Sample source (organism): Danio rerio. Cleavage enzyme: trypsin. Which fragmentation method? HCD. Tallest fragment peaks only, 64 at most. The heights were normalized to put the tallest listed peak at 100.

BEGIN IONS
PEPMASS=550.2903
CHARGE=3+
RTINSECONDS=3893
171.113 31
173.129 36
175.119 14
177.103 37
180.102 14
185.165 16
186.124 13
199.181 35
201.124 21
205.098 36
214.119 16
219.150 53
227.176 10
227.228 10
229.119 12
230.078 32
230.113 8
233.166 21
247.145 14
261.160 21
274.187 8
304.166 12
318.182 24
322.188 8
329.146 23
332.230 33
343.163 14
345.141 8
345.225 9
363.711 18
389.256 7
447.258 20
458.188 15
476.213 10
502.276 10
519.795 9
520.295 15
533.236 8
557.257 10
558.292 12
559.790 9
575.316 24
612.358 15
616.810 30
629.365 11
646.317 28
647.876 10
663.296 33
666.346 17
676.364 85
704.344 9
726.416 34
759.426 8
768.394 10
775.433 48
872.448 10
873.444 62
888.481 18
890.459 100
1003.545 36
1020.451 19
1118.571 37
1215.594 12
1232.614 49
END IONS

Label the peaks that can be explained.
ion	m/z
y3	332.230
y4	447.258
y5	575.316
y6	676.364
y7	775.433
y8	890.459
y9	1003.545
y9++	502.276
y10	1118.571
y10++	559.790
y11	1232.614
y11++	616.810
y12++	666.346
y14++	768.394
b2	171.113
b3	318.182
b6	646.317
y5-NH3	558.292
y8-H2O	872.448
y11-NH3	1215.594
int VT-CO	173.129
int GF-CO	177.103
int GK	186.124
int VT	201.124
int GF	205.098
int VN	214.119
int FV-CO	219.150
int DL	229.119
int ND	230.078
int TQ	230.113
int FV	247.145
int GFV	304.166
int VND	329.146
int NDL	343.163
int TQD	345.141
int NDLD	458.188
int FVND	476.213

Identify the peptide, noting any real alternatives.
LGFVNDLDVTQDGKK (prob. 99%)

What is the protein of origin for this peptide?
Adipocyte plasma membrane-associated protein (apmap, Q803F5), residues 196 to 210.